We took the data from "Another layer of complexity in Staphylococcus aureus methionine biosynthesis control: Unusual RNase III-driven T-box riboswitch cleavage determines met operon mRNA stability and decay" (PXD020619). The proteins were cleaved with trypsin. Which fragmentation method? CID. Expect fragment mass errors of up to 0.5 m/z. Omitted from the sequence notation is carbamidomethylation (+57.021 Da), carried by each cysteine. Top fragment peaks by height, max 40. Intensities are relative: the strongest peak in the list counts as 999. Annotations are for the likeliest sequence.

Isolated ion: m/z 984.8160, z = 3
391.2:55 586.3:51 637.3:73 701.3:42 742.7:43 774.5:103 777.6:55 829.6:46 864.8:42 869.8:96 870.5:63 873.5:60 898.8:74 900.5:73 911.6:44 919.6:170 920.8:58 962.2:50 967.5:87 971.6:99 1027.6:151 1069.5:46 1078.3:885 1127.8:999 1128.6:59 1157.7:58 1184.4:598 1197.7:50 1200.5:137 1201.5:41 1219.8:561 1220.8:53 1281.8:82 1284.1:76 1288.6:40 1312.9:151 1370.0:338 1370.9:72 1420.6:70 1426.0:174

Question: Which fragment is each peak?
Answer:
y3: 391.2
y5: 701.3
y6: 829.6
y7: 900.5
y8: 971.6
y9: 1157.7
y10: 1288.6
y12++: 777.6
y15++: 919.6
y18++: 1078.3
y19++: 1127.8
y20++: 1184.4
y21++: 1219.8
y22++: 1284.1
y23++: 1312.9
y24++: 1370.0
y25++: 1420.6
b6: 586.3
b17++: 898.8
b22++: 1200.5
b23++: 1281.8
b12-NH3: 1197.7
y14++ or y23-H2O+++: 869.8

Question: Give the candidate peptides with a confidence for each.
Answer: ITNGEAIVTTDVGQHQMWAAQFYPFK
Chance of being right: 0.99
Next best: none found